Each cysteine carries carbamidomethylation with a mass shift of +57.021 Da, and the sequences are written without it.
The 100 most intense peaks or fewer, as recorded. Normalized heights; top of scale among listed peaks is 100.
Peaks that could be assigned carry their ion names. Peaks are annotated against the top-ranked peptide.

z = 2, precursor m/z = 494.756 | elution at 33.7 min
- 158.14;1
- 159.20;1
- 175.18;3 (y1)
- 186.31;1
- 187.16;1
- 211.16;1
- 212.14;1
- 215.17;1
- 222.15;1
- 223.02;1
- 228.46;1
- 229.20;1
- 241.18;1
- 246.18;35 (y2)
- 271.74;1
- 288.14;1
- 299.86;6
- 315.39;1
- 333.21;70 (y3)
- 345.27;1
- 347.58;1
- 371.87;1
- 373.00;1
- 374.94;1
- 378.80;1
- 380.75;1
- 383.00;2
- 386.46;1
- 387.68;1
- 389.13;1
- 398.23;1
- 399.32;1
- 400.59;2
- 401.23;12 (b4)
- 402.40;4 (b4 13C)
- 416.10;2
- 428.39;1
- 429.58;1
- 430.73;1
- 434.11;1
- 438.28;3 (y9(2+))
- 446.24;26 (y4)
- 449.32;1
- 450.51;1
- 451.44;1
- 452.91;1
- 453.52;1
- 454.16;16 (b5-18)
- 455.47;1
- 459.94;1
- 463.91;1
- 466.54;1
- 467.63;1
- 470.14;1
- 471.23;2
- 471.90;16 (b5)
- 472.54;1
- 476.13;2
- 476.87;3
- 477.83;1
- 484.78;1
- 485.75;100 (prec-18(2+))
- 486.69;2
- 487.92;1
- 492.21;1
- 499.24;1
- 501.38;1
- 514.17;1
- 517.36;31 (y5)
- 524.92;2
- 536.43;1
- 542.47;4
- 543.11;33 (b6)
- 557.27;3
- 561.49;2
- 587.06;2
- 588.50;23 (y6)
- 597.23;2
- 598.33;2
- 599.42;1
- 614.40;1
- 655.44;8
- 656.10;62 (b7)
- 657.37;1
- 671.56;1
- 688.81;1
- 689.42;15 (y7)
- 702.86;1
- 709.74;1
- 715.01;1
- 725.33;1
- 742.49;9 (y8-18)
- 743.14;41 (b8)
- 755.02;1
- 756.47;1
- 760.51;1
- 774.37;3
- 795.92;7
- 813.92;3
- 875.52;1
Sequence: (ac)-ADATAALSAR
Est. probability: 0.99
Next best: none
PTMs: acetylation on the N-terminus | Molecular formula: C40H69N13O16 | Monoisotopic mass: 987.4985 Da | Matched intensity: 82% | Cleavages seen: 8 of 9 | Taxon: Oryza sativa | Observed mass: 987.497 Da | Order not fixed by the main ion series: D2-A3

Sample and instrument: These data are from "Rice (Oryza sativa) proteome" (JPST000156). The sample material stems from Oryza sativa. Conditions of this sample: material: undifferentiated cultured cells; extract: tryptic digest; fraction: SCX flow-through. Proteolysis was carried out with trypsin. Measured on LTQ Orbitrap (CID). Fragments were measured at unit resolution, so match them within 0.5 m/z.